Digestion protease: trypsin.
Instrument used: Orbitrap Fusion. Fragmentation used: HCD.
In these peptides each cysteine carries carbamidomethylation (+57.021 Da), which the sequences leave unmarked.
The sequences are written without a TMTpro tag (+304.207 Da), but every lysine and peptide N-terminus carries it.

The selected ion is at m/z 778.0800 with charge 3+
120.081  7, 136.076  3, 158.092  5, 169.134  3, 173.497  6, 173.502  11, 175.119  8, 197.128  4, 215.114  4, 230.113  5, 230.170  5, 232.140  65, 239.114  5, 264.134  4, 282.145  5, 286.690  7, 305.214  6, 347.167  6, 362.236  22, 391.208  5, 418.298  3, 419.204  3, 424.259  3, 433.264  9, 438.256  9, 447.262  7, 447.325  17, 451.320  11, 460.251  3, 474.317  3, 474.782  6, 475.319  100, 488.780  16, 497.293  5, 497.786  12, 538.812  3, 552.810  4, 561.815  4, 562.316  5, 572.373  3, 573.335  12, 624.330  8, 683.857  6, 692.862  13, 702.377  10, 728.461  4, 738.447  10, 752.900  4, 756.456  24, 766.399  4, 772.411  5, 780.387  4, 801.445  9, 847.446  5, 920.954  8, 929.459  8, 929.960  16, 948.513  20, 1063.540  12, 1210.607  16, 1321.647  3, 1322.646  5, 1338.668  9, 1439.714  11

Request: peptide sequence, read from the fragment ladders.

In neutral form, the 3+ precursor at m/z 778.0800 has a mass of 2331.218 Da.

y series | from C-terminus | start H2O + H+ (19.018):
y1 175.119: +156.101 = R
y2 232.140: +57.021 = G
y3 347.167: +115.027 = D
y4 460.251: +113.084 = L/I
y5 573.335: +113.084 = L/I
y6 702.377: +129.042 = E
y7 801.445: +99.068 = V
y8 948.513: +147.068 = F
y9 1063.540: +115.027 = D
y10 1210.607: +147.067 = F
y11 1338.668: +128.061 = Q
y12 1439.714: +101.046 = T
From the last y ion to the whole peptide (MH+): 892.51 = an open gap

Take a proton (1.007) as the start and read the b series from the N-terminus:
b1 362.236: +361.229 = G with the terminal +304.21
b2 475.319: +113.083 = L/I
b3 572.373: +97.054 = P
b5 756.456: +184.083 = tentatively P + S, order unknown

From b 756.456, y 1439.714 and the neutral mass: 137.06 = H

Sequence with mass gaps: GLP(184.083 Da)HTQFDFVELLDGR. Any L could be I.

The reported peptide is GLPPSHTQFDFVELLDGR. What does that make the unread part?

184.083 = PS (calculated 184.085)
The whole peptide comes to 2331.218 Da, against 2331.218 measured.

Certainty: 99%
Interpreted peaks: 120.081: immonium F | 158.092: y1-NH3 | 175.119: y1 | 215.114: y2-NH3 | 230.113: internal TQ | 232.140: y2 | 239.114: internal HT | 264.134: internal PPS-H2O | 282.145: internal PPS | 305.214: tag ion | 347.167: y3 | 362.236: b1 | 419.204: internal PPSH | 438.256: b6-H2O^2 | 447.262: b6^2 | 447.325: a2 | 460.251: y4 | 475.319: b2 | 488.780: b7-H2O^2 | 497.786: b7^2 | 552.810: b8-H2O^2 | 561.815: b8^2 | 562.316: b8^2+i | 572.373: b3 | 573.335: y5 | 683.857: b10-H2O^2 | 692.862: b10^2 | 702.377: y6 | 728.461: a5 | 738.447: b5-H2O | 756.456: b5 | 766.399: b11^2 | 772.411: parent-NH3^3 | 801.445: y7 | 920.954: y16-NH3^2 | 929.459: y16^2 | 929.960: y16^2+i | 948.513: y8 | 1063.540: y9 | 1210.607: y10 | 1321.647: y11-NH3 | 1338.668: y11 | 1439.714: y12